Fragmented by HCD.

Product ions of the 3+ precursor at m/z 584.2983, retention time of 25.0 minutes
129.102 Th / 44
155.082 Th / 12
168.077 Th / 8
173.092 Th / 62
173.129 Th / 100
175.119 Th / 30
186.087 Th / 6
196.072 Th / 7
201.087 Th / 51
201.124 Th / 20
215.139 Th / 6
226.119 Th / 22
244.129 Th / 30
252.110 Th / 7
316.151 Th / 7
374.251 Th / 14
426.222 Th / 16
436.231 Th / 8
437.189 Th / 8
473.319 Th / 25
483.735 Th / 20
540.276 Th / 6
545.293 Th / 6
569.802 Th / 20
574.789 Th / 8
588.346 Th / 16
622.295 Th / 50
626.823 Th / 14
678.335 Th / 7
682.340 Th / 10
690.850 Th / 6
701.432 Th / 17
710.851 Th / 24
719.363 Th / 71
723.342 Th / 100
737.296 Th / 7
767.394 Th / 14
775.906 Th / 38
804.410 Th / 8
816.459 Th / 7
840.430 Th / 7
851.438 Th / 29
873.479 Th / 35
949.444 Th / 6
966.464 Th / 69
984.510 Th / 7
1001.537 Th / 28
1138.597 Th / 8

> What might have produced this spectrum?
AEIGQNHQGDLDVAKR
Chance of being right: 99%
Other contenders: n/a

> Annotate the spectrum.
173.092 -> a2, 175.119 -> y1, 186.087 -> int(GQ), 201.087 -> b2, 252.110 -> int(NH), 374.251 -> y3, 437.189 -> int(GQNH), 473.319 -> y4, 569.802 -> y10++, 588.346 -> y5, 626.823 -> y11++, 682.340 -> y12-NH3++, 690.850 -> y12++, 701.432 -> y6, 710.851 -> y13-NH3++, 719.363 -> y13++, 767.394 -> y14-NH3++, 775.906 -> y14++, 816.459 -> y7, 840.430 -> y15++, 873.479 -> y8, 984.510 -> y9-NH3, 1001.537 -> y9, 1138.597 -> y10
Probable co-eluting peptide: SIDKTGENFR (2+), giving 201.124 -> b2, 316.151 -> b3, 436.231 -> y3, 545.293 -> b5, 622.295 -> y5, 723.342 -> y6, 851.438 -> y7, 966.464 -> y8